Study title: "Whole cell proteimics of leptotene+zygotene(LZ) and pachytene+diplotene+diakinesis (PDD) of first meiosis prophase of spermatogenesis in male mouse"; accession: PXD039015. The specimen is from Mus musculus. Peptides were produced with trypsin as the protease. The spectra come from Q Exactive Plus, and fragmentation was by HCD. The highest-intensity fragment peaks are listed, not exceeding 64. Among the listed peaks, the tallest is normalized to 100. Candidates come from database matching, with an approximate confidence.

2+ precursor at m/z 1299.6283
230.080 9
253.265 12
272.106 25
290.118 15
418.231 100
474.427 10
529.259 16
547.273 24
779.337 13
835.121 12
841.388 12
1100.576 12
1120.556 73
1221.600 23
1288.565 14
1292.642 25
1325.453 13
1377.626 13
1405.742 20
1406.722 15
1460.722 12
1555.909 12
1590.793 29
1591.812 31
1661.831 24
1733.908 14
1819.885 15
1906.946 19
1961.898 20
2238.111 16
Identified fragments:
272.106  b3-H2O
290.118  b3
418.231  y4
529.259  y5-H2O
547.273  y5
779.337  b8
1120.556  y10
1221.600  y11
1292.642  y12
1377.626  b15
1405.742  y13
1590.793  y15
1661.831  y16
1819.885  y18
1906.946  y19
2238.111  y22
Top hit: GTMAPSFSSAAGQLATPESFIEPSSK
Conf.: 90%
PTMs: none
Molecular formula: C113H176N28O40S
Monoisotopic mass: 2597.2319 Da
From protein: mRNA-decapping enzyme 1A (Dcp1a, Q91YD3)
Residues: 434-459
Species: Mus musculus